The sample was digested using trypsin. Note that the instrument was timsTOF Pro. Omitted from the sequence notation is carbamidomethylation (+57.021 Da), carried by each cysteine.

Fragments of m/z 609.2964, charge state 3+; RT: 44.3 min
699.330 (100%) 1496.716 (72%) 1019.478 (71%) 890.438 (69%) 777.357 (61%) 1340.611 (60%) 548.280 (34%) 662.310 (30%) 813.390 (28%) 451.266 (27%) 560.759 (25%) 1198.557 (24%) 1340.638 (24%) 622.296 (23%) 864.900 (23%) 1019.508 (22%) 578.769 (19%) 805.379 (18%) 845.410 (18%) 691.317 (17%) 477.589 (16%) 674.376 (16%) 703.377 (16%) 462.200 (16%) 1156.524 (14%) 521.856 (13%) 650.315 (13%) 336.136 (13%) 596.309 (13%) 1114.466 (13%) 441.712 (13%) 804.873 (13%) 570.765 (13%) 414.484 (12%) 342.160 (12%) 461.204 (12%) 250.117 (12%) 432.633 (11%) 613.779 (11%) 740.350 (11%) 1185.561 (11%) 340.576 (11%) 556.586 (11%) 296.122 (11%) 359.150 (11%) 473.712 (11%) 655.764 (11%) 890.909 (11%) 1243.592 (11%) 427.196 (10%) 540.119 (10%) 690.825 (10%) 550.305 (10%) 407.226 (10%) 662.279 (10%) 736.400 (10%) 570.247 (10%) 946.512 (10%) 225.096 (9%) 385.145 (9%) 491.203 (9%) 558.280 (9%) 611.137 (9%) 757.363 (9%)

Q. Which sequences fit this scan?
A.
1. VTEVGPSHEINDELMR, probability 99%

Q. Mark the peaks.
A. 548.28 = y4 | 578.77 = y9++ | 613.78 = y10-NH3++ | 622.30 = y10++ | 662.31 = y11-NH3++ | 690.83 = y12-NH3++ | 699.33 = y12++ | 740.35 = y13-NH3++ | 777.36 = y6 | 804.87 = y14-NH3++ | 805.38 = y14-NH3++ isotope | 813.39 = y14++ | 890.44 = y7 | 1019.48 = y8 | 1156.52 = y9 | 1243.59 = y10 | 1340.64 = y11 | 1496.72 = y13

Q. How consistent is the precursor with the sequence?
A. That is an error of -0.1 ppm, since the calculated m/z is 609.2965.